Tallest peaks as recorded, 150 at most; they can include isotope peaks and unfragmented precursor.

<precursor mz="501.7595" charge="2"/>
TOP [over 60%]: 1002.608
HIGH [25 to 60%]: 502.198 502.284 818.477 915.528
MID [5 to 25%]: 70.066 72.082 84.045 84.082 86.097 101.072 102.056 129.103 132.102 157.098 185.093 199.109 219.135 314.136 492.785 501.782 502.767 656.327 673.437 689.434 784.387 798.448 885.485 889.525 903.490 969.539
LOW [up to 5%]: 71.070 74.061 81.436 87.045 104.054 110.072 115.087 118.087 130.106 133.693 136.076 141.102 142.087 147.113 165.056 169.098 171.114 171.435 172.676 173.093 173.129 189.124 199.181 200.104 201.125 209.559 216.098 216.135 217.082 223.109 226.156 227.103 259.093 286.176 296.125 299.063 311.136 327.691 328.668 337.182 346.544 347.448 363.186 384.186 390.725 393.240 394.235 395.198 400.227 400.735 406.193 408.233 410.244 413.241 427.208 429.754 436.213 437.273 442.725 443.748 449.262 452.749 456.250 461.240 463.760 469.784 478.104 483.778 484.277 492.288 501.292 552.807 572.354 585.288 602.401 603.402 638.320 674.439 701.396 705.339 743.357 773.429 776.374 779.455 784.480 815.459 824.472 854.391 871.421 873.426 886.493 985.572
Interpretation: TPKEEAQSL
Estimated probability: 99%
Runners-up: n/a
Mods: none; Formula: C42H71N11O17; Calculated mass: 1001.5029 Da; Error: +1.5 ppm; Explained intensity: 21%; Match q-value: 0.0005; Protein match: Proliferation marker protein Ki-67 (MKI67, P46013); Measured neutral mass: 1001.504 Da; Order taken from the database: T1-P2, K3-E4
Assignments:
70.066  immonium P
71.070  immonium P M+1
74.061  a1+
84.045  immonium E-H2O
84.082  immonium K-NH3
86.097  immonium L/I
101.072  immonium Q
102.056  immonium E
132.102  y1+
171.114  a2+
199.109  b2+
201.125  y2-H2O+
219.135  y2+
328.668  b6++
384.186  b7-NH3++
427.208  b8-H2O++
436.213  b8++
442.725  y8-NH3++
456.250  b4+
585.288  b5+
638.320  b6-H2O+
656.327  b6+
784.387  b7+
854.391  b8-NH3+
871.421  b8+

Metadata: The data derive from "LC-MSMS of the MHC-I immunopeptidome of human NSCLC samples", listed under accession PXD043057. The sample comes from Homo sapiens. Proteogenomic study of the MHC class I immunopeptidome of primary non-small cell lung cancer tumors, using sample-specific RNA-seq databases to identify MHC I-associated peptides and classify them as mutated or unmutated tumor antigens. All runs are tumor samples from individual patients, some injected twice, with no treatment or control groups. Recorded for this sample: material: lung tumor tissue; clinical group: non-small cell lung carcinoma; extract: MHC class I immunoprecipitation (W6/32), eluted peptides. No protease was added before measurement. The measurements were made on orbitrap.